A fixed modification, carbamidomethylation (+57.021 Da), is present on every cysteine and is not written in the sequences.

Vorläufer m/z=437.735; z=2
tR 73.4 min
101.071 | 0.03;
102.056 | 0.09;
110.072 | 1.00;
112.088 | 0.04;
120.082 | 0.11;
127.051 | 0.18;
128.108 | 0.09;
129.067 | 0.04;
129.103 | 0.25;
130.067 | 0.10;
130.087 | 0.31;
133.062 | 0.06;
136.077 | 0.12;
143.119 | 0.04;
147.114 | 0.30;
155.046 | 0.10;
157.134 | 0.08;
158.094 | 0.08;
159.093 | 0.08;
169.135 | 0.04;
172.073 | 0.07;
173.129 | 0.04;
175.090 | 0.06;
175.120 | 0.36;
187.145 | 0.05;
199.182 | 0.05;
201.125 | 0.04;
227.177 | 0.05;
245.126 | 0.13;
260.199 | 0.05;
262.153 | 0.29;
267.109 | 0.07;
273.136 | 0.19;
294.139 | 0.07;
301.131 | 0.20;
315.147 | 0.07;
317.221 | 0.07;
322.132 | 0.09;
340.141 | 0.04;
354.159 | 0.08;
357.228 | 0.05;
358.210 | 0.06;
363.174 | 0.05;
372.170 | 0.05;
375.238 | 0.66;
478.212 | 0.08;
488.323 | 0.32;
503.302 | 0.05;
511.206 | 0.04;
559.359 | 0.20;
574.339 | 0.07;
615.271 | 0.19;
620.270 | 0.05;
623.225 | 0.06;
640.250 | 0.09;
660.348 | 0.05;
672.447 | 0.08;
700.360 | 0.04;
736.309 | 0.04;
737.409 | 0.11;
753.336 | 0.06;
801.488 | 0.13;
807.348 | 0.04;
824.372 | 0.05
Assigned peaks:
m/z 110.07: imm H
m/z 129.10: y1-H2O
m/z 130.09: y1-NH3
m/z 136.08: imm Y
m/z 147.11: y1
m/z 159.09: imm W
m/z 260.20: y2
m/z 273.14: a2
m/z 301.13: b2
m/z 315.15: AWG internal
m/z 317.22: y3
m/z 354.16: b3-H2O
m/z 372.17: b3
m/z 478.21: YAWG internal
m/z 503.30: y4
m/z 574.34: y5
m/z 615.27: b5
m/z 737.41: y6
Peptide call: HYAWGIK (almost certain)
Modifications: none
Molecular formula: C43H59N11O9
Share of listed intensity explained: 42%
Backbone bonds with an ion: 6 of 6
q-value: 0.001
Cleavage: one end was not made by the enzyme

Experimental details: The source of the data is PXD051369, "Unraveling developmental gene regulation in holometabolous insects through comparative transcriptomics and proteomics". The analysed material came from Bombyx mori. Sample conditions: material: whole animal; time: egg, freshly laid (white); stage: egg. The peptides result from digestion with trypsin. MS2 spectra: HCD, acquired on Orbitrap Exploris 480.